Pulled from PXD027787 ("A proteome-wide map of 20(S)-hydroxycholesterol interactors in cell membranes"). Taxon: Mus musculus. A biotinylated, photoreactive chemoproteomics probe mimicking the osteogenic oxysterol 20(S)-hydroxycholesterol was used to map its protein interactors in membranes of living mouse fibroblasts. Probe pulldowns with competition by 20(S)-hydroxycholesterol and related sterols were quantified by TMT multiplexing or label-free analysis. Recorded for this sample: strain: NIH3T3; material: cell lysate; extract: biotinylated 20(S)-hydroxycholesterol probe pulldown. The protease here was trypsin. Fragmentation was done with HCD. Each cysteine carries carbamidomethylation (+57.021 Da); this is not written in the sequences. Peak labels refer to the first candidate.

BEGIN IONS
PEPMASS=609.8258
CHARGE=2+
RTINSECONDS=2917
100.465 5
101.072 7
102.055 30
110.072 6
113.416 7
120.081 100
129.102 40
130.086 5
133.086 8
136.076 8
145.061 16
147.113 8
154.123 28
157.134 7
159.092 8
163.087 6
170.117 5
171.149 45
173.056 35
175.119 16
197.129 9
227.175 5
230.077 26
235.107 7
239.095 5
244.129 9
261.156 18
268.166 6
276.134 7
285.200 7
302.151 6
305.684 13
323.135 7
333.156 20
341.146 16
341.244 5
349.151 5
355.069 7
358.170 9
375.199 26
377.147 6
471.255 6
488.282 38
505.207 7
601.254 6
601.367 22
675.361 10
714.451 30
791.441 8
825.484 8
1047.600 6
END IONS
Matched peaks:
101.072	imm Q
102.055	imm E
120.081	imm F
129.102	y1-H2O
130.086	y1-NH3
145.061	a1
147.113	y1
173.056	b1
227.175	int(LL)
230.077	b2
244.129	y2-NH3
261.156	y2
276.134	int(FQ)
333.156	int(GFQ)
349.151	a3
358.170	y3-NH3
375.199	y3
377.147	b3
471.255	y4-NH3
488.282	y4
505.207	b4
601.367	y5
714.451	y6
825.484	y7-NH3
Peptide candidates:
* (+43.01)-EGFQLLLNNK, probable, 90%
PTMs: carbamylation on the N-terminus
Theoretical neutral mass: 1217.6404 Da
Intensity explained: 64%
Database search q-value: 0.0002
Protein match: Regulator of microtubule dynamics protein 3 (Rmdn3, Q3UJU9)
Protein positions: 259-268
Protein's organism: Mus musculus
Residues the ladder does not order: none